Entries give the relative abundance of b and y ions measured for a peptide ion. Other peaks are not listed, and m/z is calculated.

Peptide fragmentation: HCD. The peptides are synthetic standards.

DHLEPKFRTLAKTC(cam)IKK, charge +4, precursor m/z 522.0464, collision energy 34
253.0931 (999) (b2)
147.1128 (595) (y1)
530.9886 (323) (y13(3+))
366.1772 (276) (b3)
513.2877 (268) (b13(3+))
795.9792 (236) (y13(2+))
495.2198 (170) (b4)
649.3702 (161) (y5)
548.3225 (134) (y4)
275.2078 (133) (y2)
647.0242 (119) (b16(3+))
611.6975 (100) (y15(3+))
325.1887 (97) (y5(2+))
130.1021 (84) (y3(3+))
654.8566 (71) (b11(2+))
619.3380 (68) (b10(2+))
683.4054 (62) (y11(2+))
718.9041 (58) (b12(2+))
389.2362 (56) (y6(2+))
388.2918 (47) (y3)
747.4529 (47) (y12(2+))
849.4432 (34) (b14(2+))
604.3259 (30) (b15(3+))
531.8206 (27) (y9(2+))

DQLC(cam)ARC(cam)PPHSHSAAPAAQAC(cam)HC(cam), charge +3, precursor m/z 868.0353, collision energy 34
316.1074 (999) (y2)
244.0928 (948) (b2)
179.0485 (390) (y1)
476.1381 (387) (y3)
844.8726 (371) (b15(2+))
744.3458 (322) (b6)
809.3541 (263) (b14(2+))
773.8355 (213) (b13(2+))
661.7900 (203) (b11(2+))
730.3195 (202) (b12(2+))
547.1752 (177) (y4)
357.1768 (158) (b3)
452.6918 (146) (b7(2+))
618.2740 (131) (b10(2+))
746.2709 (114) (y6)
801.3384 (84) (y15(2+))
817.3080 (64) (y7)
372.6765 (56) (b6(2+))

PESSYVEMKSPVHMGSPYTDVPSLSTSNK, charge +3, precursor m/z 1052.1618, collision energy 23
1052.5044 (999) (y20(2+))
873.8949 (17) (b16(2+))
833.4363 (11) (y8)
1161.5245 (10) (b21(2+))
1408.6954 (10) (y13)
801.8682 (7) (b14(2+))
1111.9902 (6) (b20(2+))
736.3480 (5) (b13(2+))
1182.0721 (5) (y22(2+))
1246.5934 (5) (y23(2+))
910.9278 (5) (y17(2+))
932.5048 (4) (y9)
1464.6913 (4) (y27(2+))
830.3789 (4) (b15(2+))
704.8514 (4) (y13(2+))
663.2985 (4) (b6)
1148.5793 (3) (y11)
564.2300 (3) (b5)
1008.9884 (3) (y19(2+))
1552.7489 (3) (y15)
1296.1277 (3) (y24(2+))
227.1026 (3) (b2)
923.3815 (3) (b8)
314.1347 (3) (b3)
792.3410 (3) (b7)
1003.9529 (2) (b18(2+))
536.2675 (2) (y5)
348.1878 (1) (y3)
147.1128 (1) (y1)